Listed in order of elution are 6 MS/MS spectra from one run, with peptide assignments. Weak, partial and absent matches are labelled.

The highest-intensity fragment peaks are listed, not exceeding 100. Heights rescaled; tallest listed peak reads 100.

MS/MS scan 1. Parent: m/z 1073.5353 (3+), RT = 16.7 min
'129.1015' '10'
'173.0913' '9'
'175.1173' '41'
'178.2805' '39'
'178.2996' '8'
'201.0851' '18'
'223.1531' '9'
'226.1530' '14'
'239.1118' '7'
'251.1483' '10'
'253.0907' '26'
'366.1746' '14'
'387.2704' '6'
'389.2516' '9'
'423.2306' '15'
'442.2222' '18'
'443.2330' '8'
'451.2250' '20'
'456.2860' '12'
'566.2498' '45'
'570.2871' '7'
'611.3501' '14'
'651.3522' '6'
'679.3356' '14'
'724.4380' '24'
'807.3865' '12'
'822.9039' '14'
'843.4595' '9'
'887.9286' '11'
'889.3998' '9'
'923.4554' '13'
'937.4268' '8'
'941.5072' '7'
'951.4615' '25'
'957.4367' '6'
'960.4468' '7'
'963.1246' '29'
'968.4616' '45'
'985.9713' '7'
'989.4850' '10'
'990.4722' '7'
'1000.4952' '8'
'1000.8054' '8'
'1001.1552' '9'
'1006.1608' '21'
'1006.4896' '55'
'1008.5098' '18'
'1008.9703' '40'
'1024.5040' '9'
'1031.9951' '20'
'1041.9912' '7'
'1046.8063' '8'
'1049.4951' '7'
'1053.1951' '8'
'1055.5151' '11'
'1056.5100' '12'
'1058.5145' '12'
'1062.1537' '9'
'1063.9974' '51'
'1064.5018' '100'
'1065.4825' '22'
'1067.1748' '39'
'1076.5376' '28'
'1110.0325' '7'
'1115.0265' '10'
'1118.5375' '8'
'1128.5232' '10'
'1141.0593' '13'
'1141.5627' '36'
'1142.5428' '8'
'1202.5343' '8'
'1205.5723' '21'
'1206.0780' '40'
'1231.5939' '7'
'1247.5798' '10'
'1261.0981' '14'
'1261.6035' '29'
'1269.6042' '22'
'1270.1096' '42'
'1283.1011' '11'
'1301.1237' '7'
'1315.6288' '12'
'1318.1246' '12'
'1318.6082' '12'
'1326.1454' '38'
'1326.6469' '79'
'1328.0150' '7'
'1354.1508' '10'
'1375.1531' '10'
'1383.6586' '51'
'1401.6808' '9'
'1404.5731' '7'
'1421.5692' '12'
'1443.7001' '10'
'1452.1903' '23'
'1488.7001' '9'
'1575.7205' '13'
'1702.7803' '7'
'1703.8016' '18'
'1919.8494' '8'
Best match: AEIHDLQEEHIKERQELEQTQNELTR via the M+2 peak (strong)
PTMs: none | Bonds covered: 18 of 25 | From protein: Kinesin-like protein KIF3B (Kif3b, Q61771) | Protein positions: 553-578 | Precursor neutral mass: 3217.584 Da (M+2 peak)
Assignments:
a2 173.0913
y1 175.1173
b2 201.0851
int(IHD) 366.1746
y3 389.2516
a4 423.2306
b4 451.2250
b5 566.2498
b6 679.3356
b7 807.3865
y13++ 822.9039
y15++ 951.4615
y23+++ 968.4616
y8 989.4850
y24+++ 1006.1608
y24+++ iso1 1006.4896
b9 1065.4825
precursor-NH3+++ 1067.1748
y17++ 1076.5376
y9 1118.5375
y18++ 1141.0593
y18++ iso1 1141.5627
b10 1202.5343
y19++ 1205.5723
y19++ iso1 1206.0780
y10 1231.5939
y20-NH3++ 1261.0981
y20-NH3++ iso1 1261.6035
y20++ 1269.6042
y20++ iso1 1270.1096
b11 1315.6288
y21++ 1326.1454
y21++ iso1 1326.6469
y22-NH3++ 1375.1531
y22++ 1383.6586
b12 1443.7001
y23++ 1452.1903
y12 1488.7001

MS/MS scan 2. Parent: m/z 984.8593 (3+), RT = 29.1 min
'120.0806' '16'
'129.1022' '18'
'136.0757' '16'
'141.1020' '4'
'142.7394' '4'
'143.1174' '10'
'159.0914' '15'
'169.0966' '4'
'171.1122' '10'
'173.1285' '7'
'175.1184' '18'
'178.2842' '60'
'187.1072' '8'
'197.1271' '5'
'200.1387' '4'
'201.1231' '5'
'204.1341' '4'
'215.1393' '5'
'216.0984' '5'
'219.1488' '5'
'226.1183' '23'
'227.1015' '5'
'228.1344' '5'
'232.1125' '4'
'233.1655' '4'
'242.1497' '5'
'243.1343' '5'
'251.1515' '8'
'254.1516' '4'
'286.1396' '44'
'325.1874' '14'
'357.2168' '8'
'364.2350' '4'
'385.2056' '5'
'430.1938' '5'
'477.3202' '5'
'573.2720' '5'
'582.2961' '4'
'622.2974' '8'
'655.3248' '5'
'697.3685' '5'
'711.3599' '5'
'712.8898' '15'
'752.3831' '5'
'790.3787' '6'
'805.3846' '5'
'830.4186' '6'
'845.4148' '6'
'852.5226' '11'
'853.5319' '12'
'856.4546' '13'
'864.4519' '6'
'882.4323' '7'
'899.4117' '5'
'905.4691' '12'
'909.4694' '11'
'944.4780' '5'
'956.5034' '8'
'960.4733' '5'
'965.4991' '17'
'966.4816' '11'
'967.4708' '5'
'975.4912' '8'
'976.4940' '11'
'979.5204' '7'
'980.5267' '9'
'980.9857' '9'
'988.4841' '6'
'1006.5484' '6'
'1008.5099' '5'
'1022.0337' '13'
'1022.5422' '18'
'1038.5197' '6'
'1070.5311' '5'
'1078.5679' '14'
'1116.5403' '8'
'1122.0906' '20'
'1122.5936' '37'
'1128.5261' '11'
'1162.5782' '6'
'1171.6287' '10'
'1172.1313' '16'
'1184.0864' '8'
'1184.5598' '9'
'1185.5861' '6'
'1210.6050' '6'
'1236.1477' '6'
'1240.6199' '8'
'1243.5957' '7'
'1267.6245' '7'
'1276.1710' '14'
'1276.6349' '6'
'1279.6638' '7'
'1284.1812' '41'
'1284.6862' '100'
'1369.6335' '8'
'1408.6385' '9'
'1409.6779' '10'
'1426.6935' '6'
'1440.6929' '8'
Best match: GLDVPQ(+0.98)VSLIINYDLPNNRELYIHR (very weak)
Precursor neutral mass: 2951.556 Da
Assignments:
immonium Y 136.0757
a2 143.1174
b2 171.1122
y1 175.1184
b3 286.1396
int(LPN) 325.1874
b4 385.2056
y11++ 712.8898
y15-H2O++ 956.5034
y15++ 965.4991
b10-NH3 1006.5484
y16++ 1022.0337
y16++ iso1 1022.5422
y17++ 1078.5679
y18++ 1122.0906
y18++ iso1 1122.5936
y19++ 1171.6287
y19++ iso1 1172.1313
y20++ 1236.1477
y21-NH3++ 1276.1710
y21++ 1284.6862

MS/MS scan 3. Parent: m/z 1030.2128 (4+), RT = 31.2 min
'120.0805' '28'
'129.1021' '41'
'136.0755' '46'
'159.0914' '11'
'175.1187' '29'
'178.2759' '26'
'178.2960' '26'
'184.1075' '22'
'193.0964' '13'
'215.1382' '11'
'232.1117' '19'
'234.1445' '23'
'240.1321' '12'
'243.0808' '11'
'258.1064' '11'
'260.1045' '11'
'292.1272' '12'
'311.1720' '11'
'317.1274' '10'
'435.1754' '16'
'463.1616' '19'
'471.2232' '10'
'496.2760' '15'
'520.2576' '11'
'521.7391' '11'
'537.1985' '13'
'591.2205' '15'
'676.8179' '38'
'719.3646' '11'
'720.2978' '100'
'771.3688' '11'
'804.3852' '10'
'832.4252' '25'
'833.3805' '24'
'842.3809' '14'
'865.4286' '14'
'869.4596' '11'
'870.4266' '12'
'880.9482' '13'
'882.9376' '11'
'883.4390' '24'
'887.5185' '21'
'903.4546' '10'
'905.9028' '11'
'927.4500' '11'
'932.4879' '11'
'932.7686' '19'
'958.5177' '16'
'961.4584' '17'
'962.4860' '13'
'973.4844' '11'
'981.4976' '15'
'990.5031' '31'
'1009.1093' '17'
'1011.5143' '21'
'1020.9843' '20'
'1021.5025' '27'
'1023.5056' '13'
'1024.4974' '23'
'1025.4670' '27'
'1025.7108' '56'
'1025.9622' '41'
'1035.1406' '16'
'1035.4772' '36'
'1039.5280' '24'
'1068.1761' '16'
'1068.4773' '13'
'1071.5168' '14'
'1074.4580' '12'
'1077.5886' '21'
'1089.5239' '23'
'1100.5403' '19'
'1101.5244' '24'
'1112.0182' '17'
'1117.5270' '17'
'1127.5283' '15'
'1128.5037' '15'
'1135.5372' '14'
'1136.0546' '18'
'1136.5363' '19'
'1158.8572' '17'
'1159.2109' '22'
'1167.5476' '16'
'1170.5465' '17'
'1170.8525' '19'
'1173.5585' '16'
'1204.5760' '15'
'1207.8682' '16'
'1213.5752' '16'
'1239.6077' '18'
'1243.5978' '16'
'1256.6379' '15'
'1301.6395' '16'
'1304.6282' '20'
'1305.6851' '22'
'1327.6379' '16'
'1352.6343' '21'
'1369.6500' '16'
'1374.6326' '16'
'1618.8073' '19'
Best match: QMGYQC(+57.02)FVSFFDLRDPSQIDSNEPYMKIPC(+57.02)NDSK via the M+1 peak (strong)
PTMs: carbamidomethylation on C6 and carbamidomethylation on C30 | Bonds covered: 11 of 33 | From protein: Eukaryotic translation initiation factor 3 subunit I (Eif3i, Q9QZD9) | Protein positions: 115-148 | Precursor neutral mass: 4116.822 Da (M+1 peak)
Assignments:
immonium F 120.0805
y1-H2O 129.1021
immonium Y 136.0755
y4++ 232.1117
y2 234.1445
b2-NH3 243.0808
b2 260.1045
b3 317.1274
b4-NH3 463.1616
int(PYMK) 520.2576
b5-NH3 591.2205
y11++ 676.8179
y6 720.2978
y7 833.3805
precursor-H2O++++ 1025.4670
precursor-NH3++++ 1025.7108
precursor-NH3++++ iso1 1025.9622
y26+++ 1035.1406
y26+++ iso1 1035.4772
y27+++ 1068.1761
y19++ 1112.0182
y29+++ 1170.5465
y11 1352.6343

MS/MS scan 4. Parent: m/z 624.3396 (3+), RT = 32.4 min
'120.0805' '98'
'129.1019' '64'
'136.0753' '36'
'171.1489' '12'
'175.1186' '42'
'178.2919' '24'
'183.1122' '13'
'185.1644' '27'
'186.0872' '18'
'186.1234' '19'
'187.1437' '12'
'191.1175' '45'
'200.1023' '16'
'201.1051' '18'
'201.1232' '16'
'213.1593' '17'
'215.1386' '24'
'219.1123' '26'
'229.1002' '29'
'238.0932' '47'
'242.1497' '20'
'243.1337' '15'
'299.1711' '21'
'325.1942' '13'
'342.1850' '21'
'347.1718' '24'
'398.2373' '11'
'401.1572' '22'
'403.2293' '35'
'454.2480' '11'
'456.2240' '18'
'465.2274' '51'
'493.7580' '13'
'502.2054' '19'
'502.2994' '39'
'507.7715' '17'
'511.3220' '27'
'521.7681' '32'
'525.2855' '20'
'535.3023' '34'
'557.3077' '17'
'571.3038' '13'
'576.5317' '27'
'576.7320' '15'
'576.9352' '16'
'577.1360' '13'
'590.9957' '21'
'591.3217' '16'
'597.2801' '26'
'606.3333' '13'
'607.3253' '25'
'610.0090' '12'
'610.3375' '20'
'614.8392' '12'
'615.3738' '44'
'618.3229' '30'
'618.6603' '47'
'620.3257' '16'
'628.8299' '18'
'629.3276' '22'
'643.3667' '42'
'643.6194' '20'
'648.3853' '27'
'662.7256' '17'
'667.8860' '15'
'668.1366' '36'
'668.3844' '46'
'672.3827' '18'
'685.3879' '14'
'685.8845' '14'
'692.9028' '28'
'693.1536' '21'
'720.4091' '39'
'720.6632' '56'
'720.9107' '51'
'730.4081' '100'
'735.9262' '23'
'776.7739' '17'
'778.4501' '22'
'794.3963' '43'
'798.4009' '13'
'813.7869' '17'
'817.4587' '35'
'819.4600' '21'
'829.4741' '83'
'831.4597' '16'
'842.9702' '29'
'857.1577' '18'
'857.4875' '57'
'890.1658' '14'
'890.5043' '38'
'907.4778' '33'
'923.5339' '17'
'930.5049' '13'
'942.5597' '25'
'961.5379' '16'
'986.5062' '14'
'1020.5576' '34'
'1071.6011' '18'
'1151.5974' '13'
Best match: (+43.01)-GHYTIGKEIVDLVLDR (strong)
PTMs: carbamylation on the N-terminus | Bonds covered: 12 of 15 | From protein: Tubulin alpha-3 chain (Tuba3a, P05214) | Protein positions: 106-121 | Precursor neutral mass: 1869.997 Da
Assignments:
immonium Y 136.0753
y1 175.1186
b2 238.0932
b3 401.1572
y3 403.2293
b8-H2O++ 456.2240
b8++ 465.2274
b4 502.2054
y4 502.2994
b9++ 521.7681
b10++ 571.3038
y15+++ 590.9957
b5-H2O 597.2801
y5 615.3738
precursor-NH3+++ 618.6603
y6 730.4081
y13++ 735.9262
y14++ 817.4587
y7 829.4741
y8 942.5597
y9 1071.6011

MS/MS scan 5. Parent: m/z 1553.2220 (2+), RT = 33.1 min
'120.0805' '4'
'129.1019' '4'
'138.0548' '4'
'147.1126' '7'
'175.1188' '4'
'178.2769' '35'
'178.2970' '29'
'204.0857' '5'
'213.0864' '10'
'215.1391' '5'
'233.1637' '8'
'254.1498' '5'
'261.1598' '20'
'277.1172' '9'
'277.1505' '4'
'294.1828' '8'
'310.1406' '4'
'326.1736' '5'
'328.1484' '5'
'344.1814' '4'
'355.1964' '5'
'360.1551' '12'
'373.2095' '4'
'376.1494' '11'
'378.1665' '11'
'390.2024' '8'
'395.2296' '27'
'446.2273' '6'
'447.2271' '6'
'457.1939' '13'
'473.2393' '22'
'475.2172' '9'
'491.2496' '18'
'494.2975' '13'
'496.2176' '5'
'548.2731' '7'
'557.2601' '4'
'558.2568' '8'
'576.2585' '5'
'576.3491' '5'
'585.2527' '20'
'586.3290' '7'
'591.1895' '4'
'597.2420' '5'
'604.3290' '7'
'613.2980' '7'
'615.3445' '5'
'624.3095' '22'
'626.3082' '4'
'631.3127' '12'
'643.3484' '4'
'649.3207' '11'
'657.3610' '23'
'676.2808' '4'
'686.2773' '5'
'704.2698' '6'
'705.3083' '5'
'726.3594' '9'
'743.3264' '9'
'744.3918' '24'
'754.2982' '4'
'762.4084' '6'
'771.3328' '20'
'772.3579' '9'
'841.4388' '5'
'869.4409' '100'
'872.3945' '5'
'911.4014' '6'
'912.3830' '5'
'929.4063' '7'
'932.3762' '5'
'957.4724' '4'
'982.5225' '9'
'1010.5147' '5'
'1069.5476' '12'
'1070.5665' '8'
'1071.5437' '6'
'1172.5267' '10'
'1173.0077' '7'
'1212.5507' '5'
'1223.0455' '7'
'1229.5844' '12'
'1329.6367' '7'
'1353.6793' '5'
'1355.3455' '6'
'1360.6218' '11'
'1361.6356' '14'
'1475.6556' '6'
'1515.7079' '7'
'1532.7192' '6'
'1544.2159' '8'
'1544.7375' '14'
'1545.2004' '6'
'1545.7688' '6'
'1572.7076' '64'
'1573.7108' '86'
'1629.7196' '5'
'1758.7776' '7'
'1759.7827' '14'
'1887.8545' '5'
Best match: IFETLGTPTEEQWPDMC(+57.02)SLPDYVTFK via the M+1 peak (very strong)
PTMs: carbamidomethylation on C17 | Bonds covered: 18 of 25 | From protein: Cyclin-dependent kinase 7 (Cdk7, Q03147) | Protein positions: 225-250 | Precursor neutral mass: 3104.429 Da (M+1 peak)
Assignments:
immonium F 120.0805
y1-H2O 129.1019
y1 147.1126
int(PD) 213.0864
int(TL) 215.1391
a2 233.1637
b2 261.1598
int(FE) 277.1172
y2-NH3 277.1505
y2 294.1828
int(PTE-H2O) 310.1406
int(LPD) 326.1736
int(PTE) 328.1484
int(ETL) 344.1814
int(FET-H2O) 360.1551
int(TLGT) 373.2095
int(PDY) 376.1494
int(FET) 378.1665
b3 390.2024
y3 395.2296
int(PTEE) 457.1939
b4-H2O 473.2393
int(PDYV) 475.2172
b4 491.2496
y4 494.2975
int(PTEEQ) 585.2527
b5-H2O 586.3290
int(PDMC(+57.02)S) 591.1895
b5 604.3290
b6-H2O 643.3484
y5 657.3610
int(PDMC(+57.02)SL) 704.2698
b7-H2O 744.3918
b7 762.4084
int(PTEEQW) 771.3328
b8-H2O 841.4388
y7 869.4409
y8 982.5225
y9 1069.5476
b10-H2O 1071.5437
y10-NH3 1212.5507
y10 1229.5844
b12-NH3 1329.6367
y11 1360.6218
y11 iso1 1361.6356
y12 1475.6556
b13-NH3 1515.7079
b13 1532.7192
precursor-NH3++ 1544.2159
y13 1572.7076
y13 iso1 1573.7108
y14 1758.7776
y14 iso1 1759.7827

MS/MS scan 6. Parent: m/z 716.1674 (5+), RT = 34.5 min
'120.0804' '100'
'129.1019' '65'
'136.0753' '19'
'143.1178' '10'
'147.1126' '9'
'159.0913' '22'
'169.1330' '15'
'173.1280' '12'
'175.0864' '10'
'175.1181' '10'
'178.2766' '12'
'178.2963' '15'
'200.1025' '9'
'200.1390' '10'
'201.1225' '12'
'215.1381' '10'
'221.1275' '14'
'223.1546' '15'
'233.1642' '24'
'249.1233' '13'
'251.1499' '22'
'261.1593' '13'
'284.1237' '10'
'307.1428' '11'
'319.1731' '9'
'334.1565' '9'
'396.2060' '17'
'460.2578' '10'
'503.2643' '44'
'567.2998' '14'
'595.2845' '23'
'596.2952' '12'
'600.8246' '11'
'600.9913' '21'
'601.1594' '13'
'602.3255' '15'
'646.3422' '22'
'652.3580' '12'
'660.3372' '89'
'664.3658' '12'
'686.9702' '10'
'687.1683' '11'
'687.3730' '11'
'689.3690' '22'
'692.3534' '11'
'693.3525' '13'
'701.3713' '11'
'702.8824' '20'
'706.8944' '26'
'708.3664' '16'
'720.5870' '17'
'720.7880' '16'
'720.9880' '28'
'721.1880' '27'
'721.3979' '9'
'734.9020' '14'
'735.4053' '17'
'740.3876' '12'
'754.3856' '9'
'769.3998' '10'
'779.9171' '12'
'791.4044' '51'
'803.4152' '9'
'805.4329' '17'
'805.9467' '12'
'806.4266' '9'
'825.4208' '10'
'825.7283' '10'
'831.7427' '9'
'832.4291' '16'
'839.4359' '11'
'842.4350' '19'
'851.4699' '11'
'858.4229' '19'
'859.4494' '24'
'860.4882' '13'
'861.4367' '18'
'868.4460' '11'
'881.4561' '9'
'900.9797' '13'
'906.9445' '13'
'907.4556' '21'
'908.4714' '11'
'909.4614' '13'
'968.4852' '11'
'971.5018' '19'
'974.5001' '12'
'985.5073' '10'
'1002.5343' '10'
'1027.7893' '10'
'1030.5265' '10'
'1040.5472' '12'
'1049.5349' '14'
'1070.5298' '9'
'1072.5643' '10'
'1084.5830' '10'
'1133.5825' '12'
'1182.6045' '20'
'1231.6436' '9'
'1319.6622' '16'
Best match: KTVEDLDGLIQQIYRDQDLTQEIAMEHFVK via the M+1 peak (weak)
Precursor neutral mass: 3575.801 Da (M+1 peak)
Assignments:
immonium F 120.0804
y1-H2O 129.1019
immonium Y 136.0753
y1 147.1126
b8 858.4229
y7 861.4367
b9 971.5018
y8 974.5001
b10 1084.5830
y19++ 1182.6045

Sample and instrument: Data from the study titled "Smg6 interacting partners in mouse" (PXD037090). Biological source: Mus musculus. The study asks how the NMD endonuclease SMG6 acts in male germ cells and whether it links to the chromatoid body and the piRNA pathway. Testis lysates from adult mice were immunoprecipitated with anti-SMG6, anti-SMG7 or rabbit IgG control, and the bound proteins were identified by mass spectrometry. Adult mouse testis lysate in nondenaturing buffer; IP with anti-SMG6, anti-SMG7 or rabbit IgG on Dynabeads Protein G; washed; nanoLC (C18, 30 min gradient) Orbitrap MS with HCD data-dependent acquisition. Experimental condition: material: chromatoid body from testis; genotype: Smg6 germ-cell conditional knockout (Ngn3-Cre); extract: DDX4 immunoprecipitation (chromatoid body isolation). Cleavage enzyme: trypsin. MS/MS on LTQ Orbitrap Elite, fragmentation by HCD.